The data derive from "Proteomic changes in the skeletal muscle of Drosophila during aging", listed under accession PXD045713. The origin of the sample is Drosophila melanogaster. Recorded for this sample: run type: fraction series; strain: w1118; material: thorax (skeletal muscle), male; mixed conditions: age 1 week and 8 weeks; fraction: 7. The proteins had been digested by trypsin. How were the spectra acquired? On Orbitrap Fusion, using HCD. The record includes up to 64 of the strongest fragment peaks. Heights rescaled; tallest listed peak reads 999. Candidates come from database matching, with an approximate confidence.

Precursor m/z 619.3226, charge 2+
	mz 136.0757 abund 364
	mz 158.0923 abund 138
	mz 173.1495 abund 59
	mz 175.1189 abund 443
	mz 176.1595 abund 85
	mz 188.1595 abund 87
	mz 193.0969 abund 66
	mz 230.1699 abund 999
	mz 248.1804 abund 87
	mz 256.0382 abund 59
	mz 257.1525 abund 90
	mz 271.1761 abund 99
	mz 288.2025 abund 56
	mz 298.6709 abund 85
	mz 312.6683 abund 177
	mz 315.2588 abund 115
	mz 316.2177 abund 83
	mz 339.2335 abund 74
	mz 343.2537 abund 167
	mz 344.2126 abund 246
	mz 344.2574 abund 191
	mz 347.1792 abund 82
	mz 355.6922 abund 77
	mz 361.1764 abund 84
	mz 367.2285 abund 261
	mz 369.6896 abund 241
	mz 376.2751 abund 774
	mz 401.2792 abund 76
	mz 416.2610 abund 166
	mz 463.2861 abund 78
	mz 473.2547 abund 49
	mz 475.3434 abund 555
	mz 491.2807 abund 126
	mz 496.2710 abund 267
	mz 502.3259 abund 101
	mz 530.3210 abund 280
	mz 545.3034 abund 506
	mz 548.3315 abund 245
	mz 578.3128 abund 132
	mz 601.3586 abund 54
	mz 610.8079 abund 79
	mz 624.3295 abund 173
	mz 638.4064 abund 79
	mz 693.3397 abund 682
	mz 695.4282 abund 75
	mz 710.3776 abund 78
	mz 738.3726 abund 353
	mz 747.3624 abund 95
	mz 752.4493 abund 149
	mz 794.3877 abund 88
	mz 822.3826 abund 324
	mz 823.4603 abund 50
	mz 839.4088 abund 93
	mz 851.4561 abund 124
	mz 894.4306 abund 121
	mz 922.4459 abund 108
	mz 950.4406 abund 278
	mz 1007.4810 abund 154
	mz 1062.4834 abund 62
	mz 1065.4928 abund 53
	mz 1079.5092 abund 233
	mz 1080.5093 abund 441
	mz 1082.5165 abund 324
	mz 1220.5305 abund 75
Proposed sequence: [TMT6plex]-NFSDEQLR (confidence 0.99)
Modified residues: a TMT 6/10/11-plex tag on the N-terminus
Elemental formula: C50[13C]4H85N14[15N]O18
Precursor mass error: +0.4 ppm
Intensity explained: 40%
Bond coverage: 7 of 7
From protein: Transgelin (Chd64, Q9VZI1)
Observed mass: 1236.631 Da
Order taken from the database: none
Peak annotations:
  175.1189 y1
  288.2025 y2
  416.2610 y3
  545.3034 y4
  747.3624 y6
  894.4306 y7
  344.2126 b1
  491.2807 b2
  578.3128 b3
  693.3397 b4
  822.3826 b5
  950.4406 b6
  158.0923 y1-NH3
  271.1761 y2-NH3
  316.2177 a1
  463.2861 a2
  794.3877 a5
  922.4459 a6
  610.8079 parent-NH3++
  230.1699 tag ion